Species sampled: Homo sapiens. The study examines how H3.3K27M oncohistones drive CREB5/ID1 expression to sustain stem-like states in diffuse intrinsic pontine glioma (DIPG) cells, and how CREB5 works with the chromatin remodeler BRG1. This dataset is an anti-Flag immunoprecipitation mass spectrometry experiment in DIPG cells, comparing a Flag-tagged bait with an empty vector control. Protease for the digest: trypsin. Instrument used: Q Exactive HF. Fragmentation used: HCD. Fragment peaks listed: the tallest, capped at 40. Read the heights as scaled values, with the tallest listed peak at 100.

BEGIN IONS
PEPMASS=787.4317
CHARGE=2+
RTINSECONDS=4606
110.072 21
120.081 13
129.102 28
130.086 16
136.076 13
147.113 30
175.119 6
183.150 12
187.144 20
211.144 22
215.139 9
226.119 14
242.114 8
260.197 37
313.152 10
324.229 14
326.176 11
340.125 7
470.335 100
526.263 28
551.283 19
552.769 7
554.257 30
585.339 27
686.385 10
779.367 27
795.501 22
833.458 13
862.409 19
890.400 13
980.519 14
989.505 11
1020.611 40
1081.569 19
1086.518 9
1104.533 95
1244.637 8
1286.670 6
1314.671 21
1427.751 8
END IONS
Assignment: TISDHPQPIDPLLK
Confidence: almost certain, 99%
PTMs: none
Calculated mass: 1572.8512 Da
Precursor error: -1.5 ppm
Bond coverage: 7 of 13
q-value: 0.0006
Source protein: Cullin-associated NEDD8-dissociated protein 1 (CAND1, Q86VP6)
Protein positions: 992-1005
Taxon: Homo sapiens
Measured neutral mass: 1572.849 Da
Termini: one end was not made by the enzyme
Order not shown by the fragments: T1-I2, S3-H5, P6-Q7, P8-I9, P11-L12
Peak annotations:
y1 147.113
y2 260.197
y4 470.335
y7 795.501
y9 1020.611
b2 215.139
b5 554.257
b7 779.367
b9 989.505
b10 1104.533
b10++ 552.769
b12 1314.671
b13 1427.751
y1-H2O 129.102
y1-NH3 130.086
b10-H2O 1086.518
a2 187.144
a5 526.263
a12 1286.670
int. PI-CO 183.150
int. PI 211.144
int. PQ 226.119
int. PLL 324.229
int. SDH 340.125
int. PQPID 551.283
immonium H 110.072